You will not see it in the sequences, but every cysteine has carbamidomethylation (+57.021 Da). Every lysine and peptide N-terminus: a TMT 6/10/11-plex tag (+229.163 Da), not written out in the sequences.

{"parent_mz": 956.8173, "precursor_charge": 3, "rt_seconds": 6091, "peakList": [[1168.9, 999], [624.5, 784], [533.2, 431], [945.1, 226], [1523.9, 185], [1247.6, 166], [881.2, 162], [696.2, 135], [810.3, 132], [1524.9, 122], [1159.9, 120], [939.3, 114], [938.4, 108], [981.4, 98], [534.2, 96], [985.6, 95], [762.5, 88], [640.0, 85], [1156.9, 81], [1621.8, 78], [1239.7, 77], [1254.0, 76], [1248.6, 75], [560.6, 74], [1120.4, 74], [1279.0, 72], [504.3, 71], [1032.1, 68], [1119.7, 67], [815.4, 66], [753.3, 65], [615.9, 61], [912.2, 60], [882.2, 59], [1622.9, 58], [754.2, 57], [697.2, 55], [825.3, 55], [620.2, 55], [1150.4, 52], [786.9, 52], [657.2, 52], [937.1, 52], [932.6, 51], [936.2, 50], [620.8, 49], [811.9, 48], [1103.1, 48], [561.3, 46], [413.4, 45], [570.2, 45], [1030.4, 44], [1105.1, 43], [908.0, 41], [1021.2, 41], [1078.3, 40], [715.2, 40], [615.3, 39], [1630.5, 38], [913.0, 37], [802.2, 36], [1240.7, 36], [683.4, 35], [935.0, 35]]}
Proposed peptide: TPAALAALSLTGS[Phospho]GTPPTAANYPSSSR, 40%; else TPAALAALS[Phospho]LTGSGTPPTAANYPSSSR, 35%; else TPAALAALSLTGSGT[Phospho]PPTAANYPSSSR, 20%
Protein's organism: Homo sapiens
Neutral mass: 2867.430 Da
Assignments under the best match: y(5) at 533.2, y(6) at 696.2, y(7) at 810.3, y(8) at 881.2, y(11) at 1150.4, y(12) at 1247.6, y(12)(2+) at 624.5, y(15)(2+) at 786.9, y(16)(2+) at 815.4, b(5) at 683.4, b(7) at 825.3, b(8) at 938.4, b(11) at 1239.7, b(15) at 1621.8, b(22)(2+) at 1168.9, b(15)-H3PO4 at 1523.9, b(15)-H3PO4(2+) at 762.5, b(19)-H2O(2+) at 985.6, b(20)-H3PO4(2+) at 981.4, b(22)-H3PO4(2+) at 1119.7, b(22)-H2O(2+) or b(22)-NH3(2+) at 1159.9, y(5) iso1 at 534.2, y(6) iso1 at 697.2, y(8) iso1 at 882.2, b(11) iso1 at 1240.7, y(12) iso1 at 1248.6, b(15)-H3PO4 iso1 at 1524.9, b(15) iso1 at 1622.9

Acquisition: In terms of species, the sample is from Homo sapiens. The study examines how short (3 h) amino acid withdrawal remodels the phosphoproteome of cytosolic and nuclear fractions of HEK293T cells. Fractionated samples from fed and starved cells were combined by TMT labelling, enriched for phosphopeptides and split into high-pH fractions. Recorded for this sample: strain: HEK293T; material: cells; extract: phosphopeptide enrichment (Fe-NTA); fraction: 1. Cleavage enzyme: trypsin. Precursors were fragmented using CID; instrument: Orbitrap Fusion Lumos. Fragment tolerance: 0.5 m/z.